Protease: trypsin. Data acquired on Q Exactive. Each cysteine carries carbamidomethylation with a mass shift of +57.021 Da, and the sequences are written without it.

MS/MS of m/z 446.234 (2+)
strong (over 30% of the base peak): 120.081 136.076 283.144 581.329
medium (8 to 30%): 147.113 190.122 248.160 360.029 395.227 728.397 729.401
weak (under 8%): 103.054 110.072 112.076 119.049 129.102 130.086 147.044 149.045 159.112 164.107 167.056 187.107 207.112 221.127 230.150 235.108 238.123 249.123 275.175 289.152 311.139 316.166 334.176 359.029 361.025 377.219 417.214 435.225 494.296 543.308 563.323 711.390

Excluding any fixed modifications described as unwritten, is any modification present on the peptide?
No, none.

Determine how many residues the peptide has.
7 amino acid residues.

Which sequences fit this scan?
YFSVFTK [99%]

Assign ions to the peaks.
147.113 = y1, 248.160 = y2, 395.227 = y3, 494.296 = y4, 581.329 = y5, 728.397 = y6, 311.139 = b2, 129.102 = y1-H2O, 130.086 = y1-NH3, 230.150 = y2-H2O, 377.219 = y3-H2O, 563.323 = y5-H2O, 283.144 = a2, 159.112 = int. SV-CO, 187.107 = int. SV, 207.112 = int. FS-CO, 221.127 = int. FT-CO, 235.108 = int. FS, 249.123 = int. FT, 316.166 = int. FSV-H2O, 334.176 = int. FSV, 435.225 = int. SVFT, 120.081 = immonium F, 136.076 = immonium Y

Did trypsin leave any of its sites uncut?
None were missed.